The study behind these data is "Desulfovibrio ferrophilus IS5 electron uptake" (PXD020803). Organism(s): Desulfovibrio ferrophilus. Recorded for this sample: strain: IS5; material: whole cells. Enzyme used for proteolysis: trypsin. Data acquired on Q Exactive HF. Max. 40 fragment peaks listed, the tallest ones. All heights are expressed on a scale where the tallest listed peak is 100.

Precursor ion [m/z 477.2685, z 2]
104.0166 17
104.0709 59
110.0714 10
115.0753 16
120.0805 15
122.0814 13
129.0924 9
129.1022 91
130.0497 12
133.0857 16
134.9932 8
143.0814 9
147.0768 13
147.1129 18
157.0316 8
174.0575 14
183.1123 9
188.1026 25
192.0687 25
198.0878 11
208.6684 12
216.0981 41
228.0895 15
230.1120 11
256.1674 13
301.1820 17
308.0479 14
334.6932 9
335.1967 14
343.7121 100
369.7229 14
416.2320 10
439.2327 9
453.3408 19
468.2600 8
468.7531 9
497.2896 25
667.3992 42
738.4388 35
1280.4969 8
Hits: {"NTAGLGHRK": "98%"}
PTMs: none
Intensity explained: 42%
Species: Desulfovibrio ferrophilus
Precursor neutral mass: 952.522 Da
Specificity: one end was not made by the enzyme
Ion assignments: {"129.10": "y1-H2O", "667.40": "y6", "216.10": "b2", "738.44": "y7", "497.29": "y4", "188.10": "a2", "147.11": "y1", "369.72": "y7^2", "198.09": "b2-H2O", "230.11": "internal TAG", "110.07": "immonium H", "439.23": "b5-H2O", "468.75": "p-NH3^2", "468.26": "p-H2O^2"}